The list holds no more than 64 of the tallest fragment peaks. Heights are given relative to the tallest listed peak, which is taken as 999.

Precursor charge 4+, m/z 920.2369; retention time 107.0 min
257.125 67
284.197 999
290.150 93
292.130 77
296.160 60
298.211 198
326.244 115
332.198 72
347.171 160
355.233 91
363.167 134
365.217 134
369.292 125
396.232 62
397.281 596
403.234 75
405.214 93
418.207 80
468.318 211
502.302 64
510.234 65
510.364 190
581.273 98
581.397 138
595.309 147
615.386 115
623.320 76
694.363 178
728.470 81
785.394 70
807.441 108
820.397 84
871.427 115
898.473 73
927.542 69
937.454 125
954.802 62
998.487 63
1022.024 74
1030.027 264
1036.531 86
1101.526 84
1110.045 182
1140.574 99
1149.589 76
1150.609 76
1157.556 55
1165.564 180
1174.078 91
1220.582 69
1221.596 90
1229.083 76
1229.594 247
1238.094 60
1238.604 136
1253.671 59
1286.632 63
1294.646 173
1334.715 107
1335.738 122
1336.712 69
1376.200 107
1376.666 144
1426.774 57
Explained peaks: b3+ (284.197), b4+ (397.281), y17++ (1030.027), y20-NH3++ (1229.594), internal LIA (298.211), b5+ (510.364), y18++ (1110.045), y19-NH3++ (1165.564), y21++ (1294.646), internal FAQ (347.171), y5+ (595.309), b6+ (581.397), y20++ isotope (1238.604), y3+ (365.217), internal AQY (363.167), y8+ (937.454), internal LVL (326.244), y11+ (1334.715), internal AFA (290.150), internal QYL (405.214), y19++ (1174.078), y9+ (1036.531), y18-NH3++ (1101.526), b7+ (728.470), internal AFAQ (418.207), internal QY (292.130), y20-H2O++ (1229.083), internal IAFA (403.234), internal IAF (332.198), internal QQ (257.125), internal FAQY (510.234), y20++ (1238.094)
Peptide matches:
* ALVLIAFAQYLQQC(+57.02)PFEDHVK(+57.02)LVNEVTEFAK [30%]
* ALVLIAFAQYLQQC(+57.02)PFEDH(+57.02)VKLVNEVTEFAK [5%]
* other [65%]
Too few site-determining ions to place the modification firmly.
Measured neutral mass: 3676.918 Da

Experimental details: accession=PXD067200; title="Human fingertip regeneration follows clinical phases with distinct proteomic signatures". Source organism: Homo sapiens. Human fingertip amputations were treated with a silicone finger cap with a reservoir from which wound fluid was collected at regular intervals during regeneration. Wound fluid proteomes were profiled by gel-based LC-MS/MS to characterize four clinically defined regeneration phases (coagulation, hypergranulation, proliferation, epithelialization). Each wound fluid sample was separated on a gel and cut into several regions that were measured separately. Experimental condition: material: wound fluid; clinical group: fingertip amputation wound; treatment: silicone finger cap. The peptides result from digestion with trypsin. Which instrument? Q Exactive HF.